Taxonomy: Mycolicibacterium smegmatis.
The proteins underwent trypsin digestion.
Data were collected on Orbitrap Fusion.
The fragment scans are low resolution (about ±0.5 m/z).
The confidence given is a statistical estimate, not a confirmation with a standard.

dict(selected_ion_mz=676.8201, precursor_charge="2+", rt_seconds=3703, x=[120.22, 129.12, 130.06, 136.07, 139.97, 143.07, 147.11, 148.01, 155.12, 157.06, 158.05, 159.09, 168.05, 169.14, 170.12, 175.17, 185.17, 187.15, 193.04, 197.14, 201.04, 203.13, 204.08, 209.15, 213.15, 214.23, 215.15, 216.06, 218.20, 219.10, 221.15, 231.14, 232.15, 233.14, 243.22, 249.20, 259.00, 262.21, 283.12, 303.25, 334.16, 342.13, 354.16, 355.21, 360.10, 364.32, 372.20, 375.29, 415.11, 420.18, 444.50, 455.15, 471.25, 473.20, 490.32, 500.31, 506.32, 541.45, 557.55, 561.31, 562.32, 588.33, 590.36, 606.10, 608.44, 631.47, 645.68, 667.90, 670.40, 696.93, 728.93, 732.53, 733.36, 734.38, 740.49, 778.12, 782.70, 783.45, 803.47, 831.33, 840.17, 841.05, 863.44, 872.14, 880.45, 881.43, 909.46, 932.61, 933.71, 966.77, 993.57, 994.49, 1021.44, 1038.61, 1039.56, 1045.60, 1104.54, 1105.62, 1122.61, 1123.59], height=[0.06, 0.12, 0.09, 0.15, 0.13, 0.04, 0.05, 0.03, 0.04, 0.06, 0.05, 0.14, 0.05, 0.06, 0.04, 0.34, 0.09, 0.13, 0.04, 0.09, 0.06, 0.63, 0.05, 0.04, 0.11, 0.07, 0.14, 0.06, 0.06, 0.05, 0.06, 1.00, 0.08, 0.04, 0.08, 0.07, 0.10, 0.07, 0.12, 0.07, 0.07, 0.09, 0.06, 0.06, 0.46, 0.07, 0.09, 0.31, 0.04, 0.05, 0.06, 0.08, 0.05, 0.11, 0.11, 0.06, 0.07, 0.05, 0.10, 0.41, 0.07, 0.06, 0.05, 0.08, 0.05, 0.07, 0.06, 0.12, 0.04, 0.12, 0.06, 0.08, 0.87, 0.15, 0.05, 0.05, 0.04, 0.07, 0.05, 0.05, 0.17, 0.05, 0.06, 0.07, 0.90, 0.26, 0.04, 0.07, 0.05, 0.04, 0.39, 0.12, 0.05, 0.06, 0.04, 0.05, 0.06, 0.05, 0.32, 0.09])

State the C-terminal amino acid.
It is arginine (R).

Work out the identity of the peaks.
175.17 -> y1 | 262.21 -> y2 | 375.29 -> y3 | 490.32 -> y4 | 561.31 -> y5 | 733.36 -> y7 | 880.45 -> y8 | 993.57 -> y9 | 1122.61 -> y10 | 231.14 -> b2 | 360.10 -> b3 | 473.20 -> b4 | 1104.54 -> y10-H2O | 213.15 -> b2-H2O | 342.13 -> b3-H2O | 203.13 -> a2 | 667.90 -> prec-H2O²⁺ | 120.22 -> immonium F | 562.32 -> y5 iso1 | 734.38 -> y7 iso1 | 881.43 -> y8 iso1 | 994.49 -> y9 iso1 | 1123.59 -> y10 iso1

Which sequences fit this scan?
TEELFGDADLSR
Confidence in the match: near certain, 99%
Runners-up: none

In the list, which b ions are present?
b2, b3 and b4.